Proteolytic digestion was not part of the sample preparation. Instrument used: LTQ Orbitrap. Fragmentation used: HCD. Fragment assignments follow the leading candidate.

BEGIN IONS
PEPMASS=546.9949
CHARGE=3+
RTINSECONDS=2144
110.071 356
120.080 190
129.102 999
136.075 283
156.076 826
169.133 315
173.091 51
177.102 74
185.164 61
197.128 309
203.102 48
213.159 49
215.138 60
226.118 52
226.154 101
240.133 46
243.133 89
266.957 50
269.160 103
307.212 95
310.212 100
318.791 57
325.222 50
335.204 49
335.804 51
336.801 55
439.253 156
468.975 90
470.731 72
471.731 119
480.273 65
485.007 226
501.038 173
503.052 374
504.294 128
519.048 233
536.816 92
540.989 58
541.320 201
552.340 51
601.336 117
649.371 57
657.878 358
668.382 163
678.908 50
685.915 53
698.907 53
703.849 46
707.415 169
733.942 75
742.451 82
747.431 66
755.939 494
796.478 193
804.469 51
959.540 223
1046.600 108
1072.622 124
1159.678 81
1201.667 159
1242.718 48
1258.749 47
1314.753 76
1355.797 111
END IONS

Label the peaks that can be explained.
y1 at 156.08, y2 at 269.16, y6 at 668.38, y7 at 796.48, y8 at 959.54, y8^2 at 480.27, y9 at 1072.62, y9^2 at 536.82, y10 at 1201.67, y10^2 at 601.34, y11 at 1314.75, y11^2 at 657.88, y12^2 at 707.42, y13^2 at 755.94, y13^3 at 504.29, b2 at 226.15, b3 at 325.22, b12^2 at 685.92, b13^2 at 742.45, y11-NH3^2 at 649.37, y13-NH3^2 at 747.43, b3-H2O at 307.21, b13-NH3^2 at 733.94, prec-H2O^3 at 540.99, prec-NH3^3 at 541.32, int(PV-CO) at 169.13, int(VI-CO) at 185.16, int(PV) at 197.13, int(VI) at 213.16, int(IE-CO) at 215.14, int(IE) at 243.13, int(PVI) at 310.21, int(PVIE) at 439.25, int(PVIEL) at 552.34, imm. H at 110.07, imm. Y at 136.08

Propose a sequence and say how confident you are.
1. KPVIELYKSRGVLH: 99%